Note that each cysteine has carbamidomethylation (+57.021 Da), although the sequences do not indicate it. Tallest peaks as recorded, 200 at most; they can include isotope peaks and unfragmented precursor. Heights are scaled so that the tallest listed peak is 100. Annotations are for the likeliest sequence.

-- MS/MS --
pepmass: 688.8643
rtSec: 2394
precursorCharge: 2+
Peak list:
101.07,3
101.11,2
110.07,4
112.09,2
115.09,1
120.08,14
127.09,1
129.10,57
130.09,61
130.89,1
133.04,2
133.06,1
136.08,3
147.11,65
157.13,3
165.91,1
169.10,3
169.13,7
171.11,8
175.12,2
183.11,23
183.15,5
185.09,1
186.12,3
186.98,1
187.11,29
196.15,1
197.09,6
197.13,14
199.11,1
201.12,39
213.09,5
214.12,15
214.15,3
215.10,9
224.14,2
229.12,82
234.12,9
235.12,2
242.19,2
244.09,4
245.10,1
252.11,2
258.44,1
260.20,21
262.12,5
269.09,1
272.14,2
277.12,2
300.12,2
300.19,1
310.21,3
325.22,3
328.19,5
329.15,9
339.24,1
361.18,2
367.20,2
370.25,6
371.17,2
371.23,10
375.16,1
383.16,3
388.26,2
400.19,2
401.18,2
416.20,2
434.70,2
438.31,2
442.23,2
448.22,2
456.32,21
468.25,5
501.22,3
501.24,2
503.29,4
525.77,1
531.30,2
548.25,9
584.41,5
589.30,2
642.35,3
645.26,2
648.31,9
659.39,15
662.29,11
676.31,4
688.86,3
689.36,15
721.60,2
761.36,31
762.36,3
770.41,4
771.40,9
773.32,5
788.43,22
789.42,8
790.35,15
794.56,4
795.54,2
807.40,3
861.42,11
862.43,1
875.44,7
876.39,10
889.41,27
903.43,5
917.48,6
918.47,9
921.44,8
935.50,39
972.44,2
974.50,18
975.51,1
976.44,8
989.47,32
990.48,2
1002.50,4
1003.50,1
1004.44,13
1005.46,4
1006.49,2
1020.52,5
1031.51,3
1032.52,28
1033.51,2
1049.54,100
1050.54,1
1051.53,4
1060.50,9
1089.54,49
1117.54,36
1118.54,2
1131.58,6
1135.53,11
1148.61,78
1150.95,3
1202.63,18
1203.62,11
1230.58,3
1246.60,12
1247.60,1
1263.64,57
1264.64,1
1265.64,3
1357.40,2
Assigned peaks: y1 +K 147.11; y2 +I 260.20; y3 +Q 388.26; y4 +D 503.29; y5 +R 659.39; y6 +E 788.43; y7 +F 935.50; y7(2+) 468.25; y8 +N 1049.54; y9 +V 1148.61; y10 +D 1263.64; b2 +ID 229.12; b3 +V 328.19; b4 +N 442.23; b5 +F 589.30; b8 +ERD 989.47; b9 +Q 1117.54; y1-18 129.10; y1-17 130.09; y2-18 242.19; y3-18 370.25; y3-17 371.23; y5-17 642.35; y6-18 770.41; y6-17 771.40; y7-18 917.48; y7-17 918.47; y8-18 1031.51; y8-17 1032.52; y9-17 1131.58; y10-17 1246.60; b8-17 972.44; a2 201.12; a3 300.19; a9 1089.54; VN-28 internal 186.12; DV-28 internal 187.11; VN internal 214.12; DV internal 215.10; NF-28 internal 234.12; DQ internal 244.09; NF internal 262.12; RD internal 272.14; FE internal 277.12; DVN internal 329.15; ERD internal 401.18; FERD internal 548.25; immonium Q 101.07; immonium K 101.11; immonium R-17 112.09; immonium F 120.08; DQ internal isotope 245.10; b8 isotope 990.48; y8-17 isotope 1033.51; y8 isotope 1050.54; b9 isotope 1118.54; y10-17 isotope 1247.60; y10 isotope 1264.64
Leading candidate: IDVNFERDQIK
ID confidence: 0.99
Other possibilities: nothing close
Mods: none | Chemical formula: C60H97N17O20 | Matched intensity: 68% | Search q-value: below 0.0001 | Observed mass: 1375.714 Da | Residues the ladder does not order: none

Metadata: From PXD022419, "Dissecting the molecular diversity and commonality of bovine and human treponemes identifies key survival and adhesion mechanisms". Sample conditions: material: cell pellet. For digestion, trypsin was used. Measurements were performed with Q Exactive as the instrument.